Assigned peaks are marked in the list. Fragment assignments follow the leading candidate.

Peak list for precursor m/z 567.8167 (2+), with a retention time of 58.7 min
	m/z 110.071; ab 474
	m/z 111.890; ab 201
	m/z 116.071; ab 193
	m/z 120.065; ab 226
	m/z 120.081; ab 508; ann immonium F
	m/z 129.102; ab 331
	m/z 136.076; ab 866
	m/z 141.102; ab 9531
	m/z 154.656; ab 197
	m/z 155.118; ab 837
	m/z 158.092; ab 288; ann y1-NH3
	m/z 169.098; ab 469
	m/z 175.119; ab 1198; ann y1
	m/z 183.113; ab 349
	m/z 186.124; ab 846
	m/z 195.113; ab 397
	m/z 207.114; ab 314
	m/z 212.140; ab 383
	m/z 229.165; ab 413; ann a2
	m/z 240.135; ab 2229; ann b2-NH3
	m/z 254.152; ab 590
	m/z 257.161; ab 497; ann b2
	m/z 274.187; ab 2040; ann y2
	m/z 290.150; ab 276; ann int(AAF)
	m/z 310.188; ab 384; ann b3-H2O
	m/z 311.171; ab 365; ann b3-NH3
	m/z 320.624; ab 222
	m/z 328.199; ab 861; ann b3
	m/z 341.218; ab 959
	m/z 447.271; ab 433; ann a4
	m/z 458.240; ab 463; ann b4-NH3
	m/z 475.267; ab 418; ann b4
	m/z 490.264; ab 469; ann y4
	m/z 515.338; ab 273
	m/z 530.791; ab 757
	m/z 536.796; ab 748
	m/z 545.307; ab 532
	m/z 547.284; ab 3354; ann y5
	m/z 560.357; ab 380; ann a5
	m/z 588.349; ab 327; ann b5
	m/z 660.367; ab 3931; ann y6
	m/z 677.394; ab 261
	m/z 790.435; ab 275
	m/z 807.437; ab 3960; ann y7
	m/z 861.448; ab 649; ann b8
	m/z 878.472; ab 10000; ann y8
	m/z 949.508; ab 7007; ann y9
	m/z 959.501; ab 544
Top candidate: K(+57.02)AAFLGSEVR, probability 0.60 / (+57.02)-KAAFLGSEVR, probability 0.30
Protein: Cytochrome b-c1 complex subunit 1, mitochondrial (COR1, P07256); Protein positions: 241-250; Measured neutral mass: 1133.619 Da

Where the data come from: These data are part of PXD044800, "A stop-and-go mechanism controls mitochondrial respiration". The origin of the sample is Saccharomyces cerevisiae. The sample: material: mitochondria. Peptides were generated by digestion with trypsin. The mass spectrometer used for acquisition was Orbitrap Exploris 480.